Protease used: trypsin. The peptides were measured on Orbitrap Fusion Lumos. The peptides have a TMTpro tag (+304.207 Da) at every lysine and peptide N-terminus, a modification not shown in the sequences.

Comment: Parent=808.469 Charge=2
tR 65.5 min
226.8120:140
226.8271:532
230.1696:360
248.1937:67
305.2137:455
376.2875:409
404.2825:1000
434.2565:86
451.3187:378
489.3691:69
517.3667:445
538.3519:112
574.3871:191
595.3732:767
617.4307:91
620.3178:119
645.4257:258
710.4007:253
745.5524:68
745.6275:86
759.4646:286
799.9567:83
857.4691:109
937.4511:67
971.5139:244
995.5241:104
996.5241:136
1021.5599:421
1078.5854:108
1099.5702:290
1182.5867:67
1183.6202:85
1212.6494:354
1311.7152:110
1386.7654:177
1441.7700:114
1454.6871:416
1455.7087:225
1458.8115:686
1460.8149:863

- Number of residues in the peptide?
  10 amino acid residues.

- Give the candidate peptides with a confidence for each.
  1) VLGANFDGSK (prob. 99%)

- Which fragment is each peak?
  - cleaved tag, 305.2137
- a1, 376.2875
- b1, 404.2825
- y1, 451.3187
- a2, 489.3691
- b2, 517.3667
- y2, 538.3519
- b3, 574.3871
- y3, 595.3732
- a4, 617.4307
- b4, 645.4257
- y4, 710.4007
- b5, 759.4646
- precursor-NH3++, 799.9567
- y5, 857.4691
- y6, 971.5139
- b7, 1021.5599
- b8, 1078.5854
- y8, 1099.5702
- y9, 1212.6494

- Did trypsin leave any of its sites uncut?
  Count: 0.

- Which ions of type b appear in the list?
  b1, b2, b3, b4, b5, b7 and b8.

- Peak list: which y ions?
  y1, y2, y3, y4, y5, y6, y8 and y9.

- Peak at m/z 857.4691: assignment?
  The peak at m/z 857.4691 is y5: the last 5 residues (FDGSK), charge 1+.